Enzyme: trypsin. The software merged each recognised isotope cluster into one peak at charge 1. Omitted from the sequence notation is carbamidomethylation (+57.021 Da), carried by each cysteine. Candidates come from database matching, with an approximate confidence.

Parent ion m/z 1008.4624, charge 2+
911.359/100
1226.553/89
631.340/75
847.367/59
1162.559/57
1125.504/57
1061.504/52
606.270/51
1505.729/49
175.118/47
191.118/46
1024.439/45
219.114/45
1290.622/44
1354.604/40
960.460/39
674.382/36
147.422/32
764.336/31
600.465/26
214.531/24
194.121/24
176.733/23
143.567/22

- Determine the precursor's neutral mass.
  2014.910 Da, the result of (m/z minus 1.00728) times 2.

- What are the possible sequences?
  AFIDSGAQTTIM[+15.9949]SAACAER
Estimated confidence: confident, 99%

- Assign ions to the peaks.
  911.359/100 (y8)
1226.553/89 (y11)
631.340/75 (unknown)
847.367/59 (y8-CH4SO)
1162.559/57 (y11-CH4SO)
1125.504/57 (y10)
1061.504/52 (y10-CH4SO)
606.270/51 (y5)
1505.729/49 (unknown)
175.118/47 (y1)
191.118/46 (a2)
1024.439/45 (y9)
219.114/45 (b2)
1290.622/44 (unknown)
1354.604/40 (y12)
960.460/39 (y9-CH4SO)
674.382/36 (unknown)
147.422/32 (unknown)
764.336/31 (y7)
600.465/26 (unknown)
214.531/24 (unknown)
194.121/24 (unknown)
176.733/23 (unknown)
143.567/22 (unknown)

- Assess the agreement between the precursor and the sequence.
  theoretical_mz=1008.4617; error=+0.7 ppm.

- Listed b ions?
  b2.